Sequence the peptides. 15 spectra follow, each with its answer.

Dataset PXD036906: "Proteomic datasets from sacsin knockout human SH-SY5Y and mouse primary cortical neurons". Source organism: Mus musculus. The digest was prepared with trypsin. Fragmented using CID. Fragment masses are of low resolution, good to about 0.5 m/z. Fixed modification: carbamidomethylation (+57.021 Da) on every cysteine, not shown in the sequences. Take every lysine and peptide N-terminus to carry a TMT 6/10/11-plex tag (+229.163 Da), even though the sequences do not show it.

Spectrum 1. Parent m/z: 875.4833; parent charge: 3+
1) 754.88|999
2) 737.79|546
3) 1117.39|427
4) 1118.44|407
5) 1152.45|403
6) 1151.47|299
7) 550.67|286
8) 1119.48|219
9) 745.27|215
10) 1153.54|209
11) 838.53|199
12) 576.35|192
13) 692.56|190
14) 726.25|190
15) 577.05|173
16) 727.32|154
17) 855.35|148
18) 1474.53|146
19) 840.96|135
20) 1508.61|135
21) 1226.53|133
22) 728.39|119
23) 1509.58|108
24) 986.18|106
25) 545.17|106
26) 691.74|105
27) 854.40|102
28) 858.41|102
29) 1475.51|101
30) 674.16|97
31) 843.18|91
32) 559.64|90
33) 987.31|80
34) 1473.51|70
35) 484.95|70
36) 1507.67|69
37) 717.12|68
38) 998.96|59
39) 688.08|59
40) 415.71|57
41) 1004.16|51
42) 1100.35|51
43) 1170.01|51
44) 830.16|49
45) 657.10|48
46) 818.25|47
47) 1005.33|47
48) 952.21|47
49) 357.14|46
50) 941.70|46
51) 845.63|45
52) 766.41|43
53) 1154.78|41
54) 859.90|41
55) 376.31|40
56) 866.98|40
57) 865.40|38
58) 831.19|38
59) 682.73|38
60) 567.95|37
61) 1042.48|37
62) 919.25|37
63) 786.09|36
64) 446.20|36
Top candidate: VCLDLSSLPCVPLSQPVELLR (confidence 90%)
Modifications: only the fixed ones
Bond coverage: 7 of 20
From protein: Protein arginine N-methyltransferase 9 (Prmt9, Q3U3W5)
Order not shown by the fragments: V1-D4, S6-L8, P9-V11, L13-S14, P16-R21
Explained peaks:
y10++ 576.35
b4 717.12
y6 726.25
b11++ 737.79
y13-H2O++ 745.27
y13++ 754.88
b12++ 786.09
b5 830.16
y7 854.40
b8 1117.39
y10 1151.47
b11 1473.51
y13 1507.67

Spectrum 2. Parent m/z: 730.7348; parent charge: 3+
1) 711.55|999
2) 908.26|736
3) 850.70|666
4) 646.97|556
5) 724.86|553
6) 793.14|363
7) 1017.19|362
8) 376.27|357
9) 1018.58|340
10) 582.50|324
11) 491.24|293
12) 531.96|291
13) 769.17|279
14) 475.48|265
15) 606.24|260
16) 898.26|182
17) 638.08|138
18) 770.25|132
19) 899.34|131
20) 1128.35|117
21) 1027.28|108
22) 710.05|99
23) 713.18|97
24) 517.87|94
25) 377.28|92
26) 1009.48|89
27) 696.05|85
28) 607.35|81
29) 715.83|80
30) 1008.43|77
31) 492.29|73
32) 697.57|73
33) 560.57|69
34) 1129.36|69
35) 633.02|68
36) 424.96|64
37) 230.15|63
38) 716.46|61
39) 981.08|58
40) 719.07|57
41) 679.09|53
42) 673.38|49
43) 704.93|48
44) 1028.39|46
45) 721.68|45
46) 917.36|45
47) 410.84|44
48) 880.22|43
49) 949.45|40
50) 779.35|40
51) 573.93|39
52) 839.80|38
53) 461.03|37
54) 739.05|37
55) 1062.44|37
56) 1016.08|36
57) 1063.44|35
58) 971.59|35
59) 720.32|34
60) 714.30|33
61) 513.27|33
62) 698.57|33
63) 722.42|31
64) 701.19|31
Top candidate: KGGFTLTEEYDDK (confidence 99%)
Modifications: only the fixed ones
Bond coverage: 9 of 12
From protein: J domain-containing protein (Slc8a1, Q8BXB3)
Order not shown by the fragments: K1-G3, F4-T5
Explained peaks:
y1 376.27
y1 iso1 377.28
b5++ 475.48
y2 491.24
y2 iso1 492.29
b6++ 531.96
b7++ 582.50
y3 606.24
y3 iso1 607.35
b8-H2O++ or b8-NH3++ 638.08
b8++ 646.97
a3 673.38
b3 701.19
b9++ 711.55
precursor-H2O+++ 724.86
y4 769.17
y4 iso1 770.25
b10++ 793.14
b11++ 850.70
y5-H2O 880.22
y5 898.26
y5 iso1 899.34
b12++ 908.26
b5 949.45
y6 1027.28
y6 iso1 1028.39
b6 1062.44
y7 1128.35
y7 iso1 1129.36

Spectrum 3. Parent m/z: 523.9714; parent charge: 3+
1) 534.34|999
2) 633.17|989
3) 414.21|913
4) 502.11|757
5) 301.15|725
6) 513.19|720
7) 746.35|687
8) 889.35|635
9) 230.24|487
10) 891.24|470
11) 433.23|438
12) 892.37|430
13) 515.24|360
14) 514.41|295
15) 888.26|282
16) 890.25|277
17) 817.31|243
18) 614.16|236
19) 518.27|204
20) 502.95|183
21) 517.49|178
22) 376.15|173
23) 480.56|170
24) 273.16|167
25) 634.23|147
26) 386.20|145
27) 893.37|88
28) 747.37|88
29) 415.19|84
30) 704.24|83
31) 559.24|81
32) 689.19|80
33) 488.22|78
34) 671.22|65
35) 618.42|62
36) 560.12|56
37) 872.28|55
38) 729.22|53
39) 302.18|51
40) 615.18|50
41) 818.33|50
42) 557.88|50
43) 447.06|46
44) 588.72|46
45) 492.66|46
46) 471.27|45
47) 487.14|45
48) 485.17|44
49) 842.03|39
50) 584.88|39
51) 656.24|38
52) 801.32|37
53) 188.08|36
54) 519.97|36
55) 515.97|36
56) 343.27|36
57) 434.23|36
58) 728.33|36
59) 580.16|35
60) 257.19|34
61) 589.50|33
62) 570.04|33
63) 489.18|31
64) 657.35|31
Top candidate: LEEQISQHK (confidence 90%)
Modifications: only the fixed ones
Bond coverage: 4 of 8
From protein: Dystonin (Dst, Q91ZU6)
Order not shown by the fragments: E2-I5, S6-Q7
Explained peaks:
b1 343.27
y1 376.15
y2 513.19
precursor-H2O+++ 518.27
y8++ 614.16
y4 728.33

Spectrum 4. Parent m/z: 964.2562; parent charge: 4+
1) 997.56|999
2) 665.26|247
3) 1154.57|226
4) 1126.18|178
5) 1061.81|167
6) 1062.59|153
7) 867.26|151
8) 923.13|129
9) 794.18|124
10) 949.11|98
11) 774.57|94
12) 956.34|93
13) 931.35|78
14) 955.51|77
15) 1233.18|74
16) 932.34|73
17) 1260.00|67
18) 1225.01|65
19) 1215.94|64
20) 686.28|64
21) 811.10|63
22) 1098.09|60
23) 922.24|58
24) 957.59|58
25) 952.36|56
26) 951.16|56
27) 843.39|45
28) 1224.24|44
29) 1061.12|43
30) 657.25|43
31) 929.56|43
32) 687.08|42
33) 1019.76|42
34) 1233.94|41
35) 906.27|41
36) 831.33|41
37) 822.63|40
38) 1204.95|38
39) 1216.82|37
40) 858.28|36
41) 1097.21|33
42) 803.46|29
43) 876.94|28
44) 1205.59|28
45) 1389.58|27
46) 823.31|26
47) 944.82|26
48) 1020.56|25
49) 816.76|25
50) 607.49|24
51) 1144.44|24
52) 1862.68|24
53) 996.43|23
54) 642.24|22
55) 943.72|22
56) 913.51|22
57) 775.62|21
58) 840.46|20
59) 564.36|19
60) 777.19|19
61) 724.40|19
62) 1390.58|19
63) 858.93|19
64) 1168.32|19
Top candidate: QDALWISTSSAGTGGAEPPALSPAPASPARPVSPAPGR (confidence 90%)
Modifications: only the fixed ones
Bond coverage: 9 of 37
From protein: Arf-GAP with GTPase, ANK repeat and PH domain-containing protein 2 (Agap2, Q3UHD9)
Order not shown by the fragments: Q1-L4, S7-T8, S9-A11, E17-R38
Explained peaks:
b4 657.25
y21+++ or y7-H2O 665.26
b13++ 774.57
b5 843.39
b16++ 867.26
b6 956.34
y22++ 1061.81
y23++ 1097.21
b8 1144.44
y25++ 1154.57
y26++ 1204.95
y27++ 1233.18
b11 1389.58
b11 iso1 1390.58

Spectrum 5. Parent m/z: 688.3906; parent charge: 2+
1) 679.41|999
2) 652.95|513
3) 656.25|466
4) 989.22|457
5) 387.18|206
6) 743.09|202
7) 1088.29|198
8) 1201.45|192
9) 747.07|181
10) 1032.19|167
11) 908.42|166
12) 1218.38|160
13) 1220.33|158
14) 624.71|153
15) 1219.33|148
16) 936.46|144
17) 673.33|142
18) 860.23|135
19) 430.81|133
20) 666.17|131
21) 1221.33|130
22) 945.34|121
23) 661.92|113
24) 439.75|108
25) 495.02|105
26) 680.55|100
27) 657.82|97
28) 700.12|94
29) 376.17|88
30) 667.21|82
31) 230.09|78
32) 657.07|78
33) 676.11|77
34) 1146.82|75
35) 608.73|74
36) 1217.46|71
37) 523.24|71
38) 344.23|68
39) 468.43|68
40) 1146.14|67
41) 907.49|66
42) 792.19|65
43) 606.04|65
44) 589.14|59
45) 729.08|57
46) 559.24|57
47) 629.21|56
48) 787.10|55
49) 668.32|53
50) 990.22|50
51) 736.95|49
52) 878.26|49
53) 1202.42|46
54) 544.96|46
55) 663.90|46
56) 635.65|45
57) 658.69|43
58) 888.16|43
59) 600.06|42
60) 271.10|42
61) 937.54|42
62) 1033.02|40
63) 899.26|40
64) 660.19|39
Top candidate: NSGTSALEVLR (confidence 99%)
Modifications: only the fixed ones
Bond coverage: 10 of 10
From protein: Voltage-dependent R-type calcium channel subunit alpha-1E (Cacna1e, Q61290)
Order not shown by the fragments: none
Explained peaks:
y3 387.18
b2 430.81
b4 589.14
y5 629.21
b5 676.11
precursor-H2O++ 679.41
y6 700.12
b6-H2O 729.08
b6 747.07
y7 787.10
b7 860.23
y8 888.16
y9 945.34
b8 989.22
b8 iso1 990.22
y10 1032.19
y10 iso1 1033.02
b9 1088.29
b10 1201.45
b10 iso1 1202.42

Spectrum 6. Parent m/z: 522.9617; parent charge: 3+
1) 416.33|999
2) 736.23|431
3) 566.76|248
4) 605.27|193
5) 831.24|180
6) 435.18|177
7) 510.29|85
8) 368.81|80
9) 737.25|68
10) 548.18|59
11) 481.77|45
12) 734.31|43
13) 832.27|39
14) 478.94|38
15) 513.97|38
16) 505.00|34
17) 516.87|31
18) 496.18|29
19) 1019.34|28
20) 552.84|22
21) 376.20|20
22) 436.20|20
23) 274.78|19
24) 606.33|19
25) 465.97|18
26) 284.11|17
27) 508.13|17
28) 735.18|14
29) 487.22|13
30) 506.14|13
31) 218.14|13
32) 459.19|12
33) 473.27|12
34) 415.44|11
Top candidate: IYVMPWIPYR (confidence 99%)
Modifications: only the fixed ones
Bond coverage: 5 of 9
From protein: Adhesion G protein-coupled receptor L1 (Adgrl1, Q80TR1)
Order not shown by the fragments: I1-V3, P8-R10
Explained peaks:
b4++ 368.81
y6++ 416.33
y3 435.18
y3 iso1 436.20
y7++ 481.77
b6++ 510.29
precursor-H2O+++ 516.87
y4 548.18
b7++ 566.76
b3 605.27
b3 iso1 606.33
y5 734.31
y5 iso1 735.18
b4 736.23
b4 iso1 737.25
y6 831.24
y6 iso1 832.27
b6 1019.34

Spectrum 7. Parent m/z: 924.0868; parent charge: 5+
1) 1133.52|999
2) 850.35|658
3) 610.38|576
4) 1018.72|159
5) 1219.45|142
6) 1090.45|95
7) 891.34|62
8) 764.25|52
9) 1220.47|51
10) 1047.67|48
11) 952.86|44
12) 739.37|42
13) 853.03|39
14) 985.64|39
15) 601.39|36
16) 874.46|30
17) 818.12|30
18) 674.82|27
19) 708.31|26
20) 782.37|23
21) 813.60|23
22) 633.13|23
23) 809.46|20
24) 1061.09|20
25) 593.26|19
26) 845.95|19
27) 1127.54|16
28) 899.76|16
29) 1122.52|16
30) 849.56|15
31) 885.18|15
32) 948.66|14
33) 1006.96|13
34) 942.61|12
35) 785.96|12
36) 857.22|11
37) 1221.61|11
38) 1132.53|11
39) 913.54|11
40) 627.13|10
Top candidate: KKPGLAPSEETAPQPHAAAQQEVSQEPPDTTDGCK (confidence 90%)
Modifications: only the fixed ones
Bond coverage: 4 of 34
From protein: Capping protein-inhibiting regulator of actin dynamics (Cracd, Q5PR69)
Order not shown by the fragments: K1-V23, S24-Q25, P27-T31, D32-K35
Explained peaks:
y9++ 610.38
y10++ 674.82
y4 708.31
y12++ 782.37
b23+++ 1018.72
b25+++ 1090.45
b26+++ 1133.52
y9 1219.45
y9 iso1 1220.47

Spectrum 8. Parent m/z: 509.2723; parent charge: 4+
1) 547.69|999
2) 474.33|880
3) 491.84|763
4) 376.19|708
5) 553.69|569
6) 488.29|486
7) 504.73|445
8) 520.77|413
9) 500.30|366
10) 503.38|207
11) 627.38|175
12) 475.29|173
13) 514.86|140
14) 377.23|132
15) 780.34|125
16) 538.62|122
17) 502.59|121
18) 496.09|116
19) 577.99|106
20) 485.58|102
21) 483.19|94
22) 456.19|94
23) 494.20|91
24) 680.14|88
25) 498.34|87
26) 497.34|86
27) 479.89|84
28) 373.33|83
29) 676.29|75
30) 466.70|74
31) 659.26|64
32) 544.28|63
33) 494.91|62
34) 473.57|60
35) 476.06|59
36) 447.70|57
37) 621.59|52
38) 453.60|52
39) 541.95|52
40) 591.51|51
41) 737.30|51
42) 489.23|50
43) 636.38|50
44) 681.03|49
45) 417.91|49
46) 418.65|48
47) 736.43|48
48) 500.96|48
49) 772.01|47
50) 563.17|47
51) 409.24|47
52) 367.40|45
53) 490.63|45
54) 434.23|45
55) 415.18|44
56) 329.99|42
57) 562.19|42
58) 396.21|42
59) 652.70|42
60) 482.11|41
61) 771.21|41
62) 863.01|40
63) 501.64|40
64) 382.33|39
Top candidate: HFGYTSYSVSNSVK (confidence 98%)
Modifications: only the fixed ones
Bond coverage: 3 of 13
From protein: Cathepsin B (Ctsb, P10605)
Order not shown by the fragments: H1-S10, N11-S12
Explained peaks:
y1 376.19
y1 iso1 377.23
precursor-H2O++++ 504.73
b8-H2O++ 577.99
b9-H2O++ 627.38
y4 676.29
b10++ 680.14
b12++ 780.34

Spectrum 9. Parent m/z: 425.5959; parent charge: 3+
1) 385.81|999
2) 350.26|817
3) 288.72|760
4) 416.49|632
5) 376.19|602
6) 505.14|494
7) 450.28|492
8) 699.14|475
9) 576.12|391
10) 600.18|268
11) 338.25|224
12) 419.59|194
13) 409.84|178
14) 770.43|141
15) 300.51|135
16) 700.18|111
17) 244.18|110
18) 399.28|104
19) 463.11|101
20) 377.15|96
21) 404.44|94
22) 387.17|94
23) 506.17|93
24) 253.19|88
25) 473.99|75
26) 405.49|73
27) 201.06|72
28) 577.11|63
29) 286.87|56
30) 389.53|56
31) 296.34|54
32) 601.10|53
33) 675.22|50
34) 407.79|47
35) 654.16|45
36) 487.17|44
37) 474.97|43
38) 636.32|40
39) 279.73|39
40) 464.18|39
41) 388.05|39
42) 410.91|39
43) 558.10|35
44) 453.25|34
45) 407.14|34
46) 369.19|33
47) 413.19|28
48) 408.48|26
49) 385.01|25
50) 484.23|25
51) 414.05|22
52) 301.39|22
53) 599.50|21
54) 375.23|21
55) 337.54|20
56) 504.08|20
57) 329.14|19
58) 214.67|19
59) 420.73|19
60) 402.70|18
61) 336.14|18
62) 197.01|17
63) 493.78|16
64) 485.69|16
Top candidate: QEIVAEK (confidence 98%)
Modifications: only the fixed ones
Bond coverage: 4 of 6
From protein: Coronin-1C (Coro1c, Q9WUM4)
Order not shown by the fragments: Q1-I3
Explained peaks:
b2++ or y2-H2O++ 244.18
y2++ 253.19
y3++ 288.72
y4++ 338.25
b4++ 350.26
y1 376.19
y1 iso1 377.15
b5++ 385.81
precursor-H2O+++ 419.59
b6++ 450.28
y2 505.14
y2 iso1 506.17
y3 576.12
y3 iso1 577.11
b3 600.18
b3 iso1 601.10
y4 675.22
b4 699.14
b4 iso1 700.18
b5 770.43

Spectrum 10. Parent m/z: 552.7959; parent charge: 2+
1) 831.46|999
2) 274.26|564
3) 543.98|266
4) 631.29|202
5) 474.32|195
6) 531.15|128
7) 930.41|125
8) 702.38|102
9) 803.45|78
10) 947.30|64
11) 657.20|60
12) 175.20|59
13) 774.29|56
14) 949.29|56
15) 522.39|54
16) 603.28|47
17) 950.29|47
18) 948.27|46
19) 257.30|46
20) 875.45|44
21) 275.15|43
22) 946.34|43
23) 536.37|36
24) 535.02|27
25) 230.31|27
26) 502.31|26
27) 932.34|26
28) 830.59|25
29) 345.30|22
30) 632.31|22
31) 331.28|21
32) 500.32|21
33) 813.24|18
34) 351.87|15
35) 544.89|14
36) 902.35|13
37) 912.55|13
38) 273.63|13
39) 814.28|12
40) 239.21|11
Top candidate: TGNEAEVR (confidence 99%)
Modifications: only the fixed ones
Bond coverage: 6 of 7
From protein: Netrin receptor DCC (Dcc, P70211)
Order not shown by the fragments: G2-N3
Explained peaks:
y1 175.20
y2 274.26
b1 331.28
y4 or a3 474.32
b3 502.31
precursor-H2O++ 543.98
y5 603.28
b4 631.29
b4 iso1 632.31
b5 702.38
y7 774.29
a6 803.45
b6 831.46
b7-H2O 912.55
b7 930.41

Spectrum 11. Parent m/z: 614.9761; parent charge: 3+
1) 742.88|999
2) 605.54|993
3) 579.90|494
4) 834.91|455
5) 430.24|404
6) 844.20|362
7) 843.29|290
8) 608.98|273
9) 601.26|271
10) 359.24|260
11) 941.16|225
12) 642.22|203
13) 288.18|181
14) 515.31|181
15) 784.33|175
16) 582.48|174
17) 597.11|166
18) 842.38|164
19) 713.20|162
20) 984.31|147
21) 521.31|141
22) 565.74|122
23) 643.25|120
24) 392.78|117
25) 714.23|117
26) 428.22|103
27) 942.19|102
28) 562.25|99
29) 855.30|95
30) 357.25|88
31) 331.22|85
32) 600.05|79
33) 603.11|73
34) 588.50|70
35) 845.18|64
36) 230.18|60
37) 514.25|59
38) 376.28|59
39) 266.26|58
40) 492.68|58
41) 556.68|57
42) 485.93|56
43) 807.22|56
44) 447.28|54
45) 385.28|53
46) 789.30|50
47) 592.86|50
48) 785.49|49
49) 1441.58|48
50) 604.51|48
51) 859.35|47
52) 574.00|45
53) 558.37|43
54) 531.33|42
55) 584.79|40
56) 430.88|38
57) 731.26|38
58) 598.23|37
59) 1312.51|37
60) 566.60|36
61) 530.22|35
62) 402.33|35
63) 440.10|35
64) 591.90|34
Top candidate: EPGEAAAEGAAEEARR (confidence 99%)
Modifications: only the fixed ones
Bond coverage: 11 of 15
From protein: Golgi resident protein GCP60 (Acbd3, Q8BMP6)
Order not shown by the fragments: P2-E4, G9-A10, A11-E12
Explained peaks:
y4++ 266.26
y2 331.22
b5++ or y6-H2O++ 357.25
b1 359.24
b6++ or y7-H2O++ 392.78
y3 402.33
a2 or b7++ 428.22
y8++ 430.24
b8++ 492.68
y4-NH3 514.25
b9++ or y10-H2O++ 521.31
y10++ 530.22
y4 531.33
y11++ 565.74
y12++ 601.26
precursor-H2O+++ 608.98
b4 642.22
b5 713.20
y6 731.26
y15++ 742.88
b6 784.33
b6 iso1 785.49
b15++ 834.91
y8-NH3 842.38
b7 855.30
y8 859.35
b8 984.31
b12 1312.51
b13 1441.58

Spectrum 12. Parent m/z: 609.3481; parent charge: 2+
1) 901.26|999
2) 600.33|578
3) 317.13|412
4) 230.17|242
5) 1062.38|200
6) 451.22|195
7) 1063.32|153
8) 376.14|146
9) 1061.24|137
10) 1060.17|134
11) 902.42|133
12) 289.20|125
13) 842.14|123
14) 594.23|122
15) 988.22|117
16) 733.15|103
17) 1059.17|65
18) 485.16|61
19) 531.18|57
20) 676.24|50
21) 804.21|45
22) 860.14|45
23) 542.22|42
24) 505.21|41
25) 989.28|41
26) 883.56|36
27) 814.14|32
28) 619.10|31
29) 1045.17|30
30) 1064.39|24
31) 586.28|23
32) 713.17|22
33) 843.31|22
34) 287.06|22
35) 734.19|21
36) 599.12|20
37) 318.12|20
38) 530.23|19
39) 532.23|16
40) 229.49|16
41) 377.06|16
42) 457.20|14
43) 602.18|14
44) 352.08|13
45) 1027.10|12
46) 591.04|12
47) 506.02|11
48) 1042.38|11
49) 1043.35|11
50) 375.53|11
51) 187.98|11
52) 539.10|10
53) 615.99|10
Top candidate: SPAGGNEK (confidence 99%)
Modifications: only the fixed ones
Bond coverage: 7 of 7
From protein: StAR-related lipid transfer protein 7, mitochondrial (Stard7, Q8R1R3)
Order not shown by the fragments: none
Explained peaks:
a1 289.20
b1 317.13
y1 376.14
y1 iso1 377.06
y7++ 451.22
a3 457.20
b3 485.16
y2 505.21
y2 iso1 506.02
b4 542.22
b5 599.12
precursor-H2O++ 600.33
y3 619.10
y4 676.24
b6 713.17
y5 733.15
y5 iso1 734.19
y6 804.21
y7 901.26
y7 iso1 902.42

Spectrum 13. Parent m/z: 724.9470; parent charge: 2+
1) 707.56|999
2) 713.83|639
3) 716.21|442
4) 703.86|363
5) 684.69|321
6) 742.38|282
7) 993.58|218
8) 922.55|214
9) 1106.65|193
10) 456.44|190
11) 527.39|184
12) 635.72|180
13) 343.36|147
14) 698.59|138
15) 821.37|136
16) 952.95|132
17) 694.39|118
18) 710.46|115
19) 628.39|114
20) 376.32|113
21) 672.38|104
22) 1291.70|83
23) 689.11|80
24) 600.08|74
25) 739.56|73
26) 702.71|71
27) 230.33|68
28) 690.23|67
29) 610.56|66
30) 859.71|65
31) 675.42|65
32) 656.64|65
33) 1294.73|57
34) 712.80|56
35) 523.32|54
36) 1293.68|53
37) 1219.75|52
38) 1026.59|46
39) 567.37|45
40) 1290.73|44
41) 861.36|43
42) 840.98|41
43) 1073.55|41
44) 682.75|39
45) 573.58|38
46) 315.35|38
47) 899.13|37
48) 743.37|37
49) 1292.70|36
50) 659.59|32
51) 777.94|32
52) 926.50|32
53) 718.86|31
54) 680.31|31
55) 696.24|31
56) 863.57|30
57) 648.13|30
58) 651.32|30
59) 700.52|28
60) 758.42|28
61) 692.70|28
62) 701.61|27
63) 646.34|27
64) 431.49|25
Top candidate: LLATNPSFK (confidence 99%)
Modifications: only the fixed ones
Bond coverage: 7 of 8
From protein: Rho guanine nucleotide exchange factor 26 (Arhgef26, D3YYY8)
Order not shown by the fragments: P6-S7
Explained peaks:
a1 315.35
b1 343.36
y1 376.32
b2 456.44
y2 523.32
b3 527.39
b4 628.39
y4 707.56
precursor-H2O++ 716.21
b5 742.38
b5 iso1 743.37
y5 821.37
y6 922.55
b7 926.50
y7 993.58
b8 1073.55
y8 1106.65

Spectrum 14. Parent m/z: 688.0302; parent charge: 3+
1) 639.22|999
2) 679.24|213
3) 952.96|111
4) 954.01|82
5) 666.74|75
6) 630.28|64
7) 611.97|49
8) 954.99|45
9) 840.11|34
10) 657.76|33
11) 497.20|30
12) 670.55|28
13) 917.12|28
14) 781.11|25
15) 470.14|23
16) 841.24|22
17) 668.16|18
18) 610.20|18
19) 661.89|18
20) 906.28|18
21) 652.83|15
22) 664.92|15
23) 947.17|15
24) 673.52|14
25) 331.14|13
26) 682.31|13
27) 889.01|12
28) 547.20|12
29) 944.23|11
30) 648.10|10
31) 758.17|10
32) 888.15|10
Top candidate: GFICQACRPGFYK (confidence 90%)
Modifications: only the fixed ones
Bond coverage: 1 of 12
From protein: Ephrin type-A receptor 3 (Epha3, P29319)
Order not shown by the fragments: G1-R8, P9-K13
Explained peaks:
b8++ 611.97
a4 679.24

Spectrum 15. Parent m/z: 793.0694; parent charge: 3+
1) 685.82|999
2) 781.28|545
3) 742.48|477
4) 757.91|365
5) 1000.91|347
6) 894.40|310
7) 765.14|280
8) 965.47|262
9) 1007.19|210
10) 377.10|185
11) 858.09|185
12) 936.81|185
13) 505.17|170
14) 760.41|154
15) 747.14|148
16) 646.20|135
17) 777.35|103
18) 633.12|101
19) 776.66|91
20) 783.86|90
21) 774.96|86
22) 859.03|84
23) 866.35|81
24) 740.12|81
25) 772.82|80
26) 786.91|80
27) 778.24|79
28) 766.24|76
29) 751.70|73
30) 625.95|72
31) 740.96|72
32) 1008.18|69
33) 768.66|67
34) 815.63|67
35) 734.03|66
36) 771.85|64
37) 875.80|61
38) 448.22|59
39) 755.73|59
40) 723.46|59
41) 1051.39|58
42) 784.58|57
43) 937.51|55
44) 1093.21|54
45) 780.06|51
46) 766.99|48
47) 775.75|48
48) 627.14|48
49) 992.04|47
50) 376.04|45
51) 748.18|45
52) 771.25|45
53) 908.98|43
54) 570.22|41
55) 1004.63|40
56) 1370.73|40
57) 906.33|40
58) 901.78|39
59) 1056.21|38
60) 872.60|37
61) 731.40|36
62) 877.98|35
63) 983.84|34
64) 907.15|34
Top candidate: AQENADPTTNVLFNQGATTR (confidence 90%)
Modifications: only the fixed ones
Bond coverage: 10 of 19
Order not shown by the fragments: A1-D6, P7-T8, T9-V11, T19-R20
Explained peaks:
y3 377.10
y5 505.17
y6 633.12
b11++ 685.82
b12++ 742.48
y7 747.14
y7 iso1 748.18
y14++ 760.41
b6 858.09
b6 iso1 859.03
y8 894.40
b15++ 936.81
b16++ 965.47
b17++ 1000.91
y9 1007.19
y9 iso1 1008.18
b18++ 1051.39
b8 1056.21